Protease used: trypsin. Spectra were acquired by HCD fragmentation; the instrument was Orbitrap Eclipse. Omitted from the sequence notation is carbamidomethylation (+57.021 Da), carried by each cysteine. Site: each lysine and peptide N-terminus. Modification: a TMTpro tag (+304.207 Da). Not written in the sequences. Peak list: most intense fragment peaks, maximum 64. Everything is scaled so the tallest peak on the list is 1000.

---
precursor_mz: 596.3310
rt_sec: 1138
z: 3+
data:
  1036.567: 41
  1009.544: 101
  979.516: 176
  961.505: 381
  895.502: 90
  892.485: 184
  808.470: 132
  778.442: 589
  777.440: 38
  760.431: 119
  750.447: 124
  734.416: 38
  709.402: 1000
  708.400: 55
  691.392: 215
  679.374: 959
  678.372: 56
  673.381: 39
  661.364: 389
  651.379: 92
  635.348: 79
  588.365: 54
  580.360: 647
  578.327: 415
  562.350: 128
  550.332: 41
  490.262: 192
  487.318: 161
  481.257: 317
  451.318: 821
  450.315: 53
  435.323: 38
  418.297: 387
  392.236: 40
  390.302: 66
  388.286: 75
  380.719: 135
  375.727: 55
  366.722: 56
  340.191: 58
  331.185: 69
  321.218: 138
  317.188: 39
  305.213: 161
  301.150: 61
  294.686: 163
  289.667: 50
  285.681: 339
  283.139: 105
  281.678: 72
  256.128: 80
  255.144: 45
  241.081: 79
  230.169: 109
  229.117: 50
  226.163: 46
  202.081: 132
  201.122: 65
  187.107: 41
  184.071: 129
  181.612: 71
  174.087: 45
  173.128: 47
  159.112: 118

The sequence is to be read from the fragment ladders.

Converting the precursor at m/z 596.3310 (3+) to neutral mass gives 1785.971 Da.

We read the y series from the C-terminus, starting from water plus a proton (19.018):
y1 451.318: +432.300 = K(+304.21)
y2 580.360: +129.042 = E
y3 709.402: +129.042 = E
y4 808.470: +99.068 = V
y5 895.502: +87.032 = S
y6 1009.544: +114.042 = N
Whole peptide (MH+) minus the last y ion: 777.43 = residues left unassigned

Starting from a proton (1.007), the b series reads from the N-terminus:
b1 418.297: +417.290 = L/I with the terminal +304.21
b2 578.327: +160.030 = C(+57.02)
b3 679.374: +101.047 = T
b4 778.442: +99.068 = V
b5 892.485: +114.043 = N
b6 979.516: +87.031 = S

The matched peptide is LCTVNSVEEK, calculated mass 1785.979 Da. The masses do not tell L from I, so that choice is not read from the ladders.

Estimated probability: 0.99
Explained peaks: 709.40 y3, 679.37 b3, 451.32 y1, 580.36 y2, 778.44 b4, 578.33 b2, 661.36 b3-H2O, 418.30 b1, 961.51 b6-H2O, 691.39 y3-H2O, 892.49 b5, 979.52 b6, 305.21 tag ion, 808.47 y4, 202.08 int NS, 184.07 int NS-H2O, 562.35 y2-H2O, 750.45 a4, 760.43 b4-H2O, 159.11 int SV-CO, 283.14 int VNS-H2O, 1009.54 y6, 651.38 a3, 895.50 y5, 281.68 y2-H2O²⁺, 390.30 a1, 201.12 int TV, 301.15 int VNS, 229.12 int VE, 173.13 int TV-CO, 226.16 y1²⁺, 174.09 int NS-CO, 550.33 a2, 187.11 int SV